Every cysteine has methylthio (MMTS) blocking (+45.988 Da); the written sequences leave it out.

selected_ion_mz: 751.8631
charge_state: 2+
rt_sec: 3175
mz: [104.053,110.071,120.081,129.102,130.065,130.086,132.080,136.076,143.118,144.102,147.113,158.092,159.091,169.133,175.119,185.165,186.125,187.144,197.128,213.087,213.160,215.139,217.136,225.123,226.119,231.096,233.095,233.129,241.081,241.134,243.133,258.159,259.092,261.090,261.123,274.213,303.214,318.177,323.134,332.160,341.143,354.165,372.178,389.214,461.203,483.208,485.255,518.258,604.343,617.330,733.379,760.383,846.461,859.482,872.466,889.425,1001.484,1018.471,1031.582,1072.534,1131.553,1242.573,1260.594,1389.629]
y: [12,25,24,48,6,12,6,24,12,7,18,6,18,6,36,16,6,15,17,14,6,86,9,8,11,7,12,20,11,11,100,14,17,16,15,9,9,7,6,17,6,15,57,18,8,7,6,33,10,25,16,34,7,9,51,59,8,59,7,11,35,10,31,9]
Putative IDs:
1. IEELEEE[+14.0157]VEAE[+14.0157]R (strong)
Theoretical neutral mass: 1501.7148 Da
Error: -2.1 ppm
Cleavages seen: 11 of 11
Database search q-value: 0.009
Measured neutral mass: 1501.712 Da
Order taken from the database: none
Marked peaks:
- y(1) +R, 175.12
- y(2) +E[+14.0157], 318.18
- y(3) +A, 389.21
- y(4) +E, 518.26
- y(5) +V, 617.33
- y(6) +E[+14.0157], 760.38
- y(7) +E, 889.43
- y(8) +E, 1018.47
- y(9) +L, 1131.55
- y(10) +E, 1260.59
- y(11) +E, 1389.63
- b(2) +IE, 243.13
- b(3) +E, 372.18
- b(4) +L, 485.26
- y(1)-NH3, 158.09
- y(10)-H2O, 1242.57
- b(2)-H2O, 225.12
- b(3)-H2O, 354.17
- a(2), 215.14
- internal EE-CO, 231.10
- internal EE-H2O, 241.08
- internal EE, 259.09

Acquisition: The sample under study is from Diaphorina citri. Proteins were digested with trypsin. The data come from Q Exactive.